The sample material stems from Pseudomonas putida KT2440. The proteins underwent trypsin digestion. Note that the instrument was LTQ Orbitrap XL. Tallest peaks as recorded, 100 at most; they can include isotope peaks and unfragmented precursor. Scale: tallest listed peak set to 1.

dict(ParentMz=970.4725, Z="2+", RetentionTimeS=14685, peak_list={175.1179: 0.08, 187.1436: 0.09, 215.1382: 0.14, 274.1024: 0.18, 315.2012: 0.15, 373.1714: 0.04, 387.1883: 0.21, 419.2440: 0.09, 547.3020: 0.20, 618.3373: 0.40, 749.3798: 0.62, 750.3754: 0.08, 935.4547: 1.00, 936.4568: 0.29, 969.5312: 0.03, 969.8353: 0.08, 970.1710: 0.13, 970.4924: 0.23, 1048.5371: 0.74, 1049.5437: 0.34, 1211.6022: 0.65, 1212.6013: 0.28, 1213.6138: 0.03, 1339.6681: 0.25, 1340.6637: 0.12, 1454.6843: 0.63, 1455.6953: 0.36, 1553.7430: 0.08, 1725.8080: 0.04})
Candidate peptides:
1) LTGDVDQYLWMAQMLR [99%]
Modified residues: none | Formula: C86H134N22O25S2 | Calculated mass: 1938.9332 Da | Mass error: -1.4 ppm | Intensity explained: 91% | Bonds covered: 12 of 15 | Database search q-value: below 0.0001 | From protein: D-amino acid dehydrogenase 2 (dadA2, Q88CB1) | Residues: 79-94 | Species: Pseudomonas putida | Neutral mass: 1938.930 Da | Order not fixed by the main ion series: L1-T2, G3-D4, M14-L15
Matched peaks:
y1: 175.12
y3: 419.24
y4: 547.30
y5: 618.34
y6: 749.38
y7: 935.45
y8: 1048.54
y9: 1211.60
y10: 1339.67
y11: 1454.68
y12: 1553.74
y14: 1725.81
b2: 215.14
b4: 387.19
a2: 187.14
internal TGD: 274.10
internal TGDV: 373.17
y7 13C: 936.46
y8 13C: 1049.54
y9 13C: 1212.60
y9 13C2: 1213.61
y10 13C: 1340.66
y11 13C: 1455.70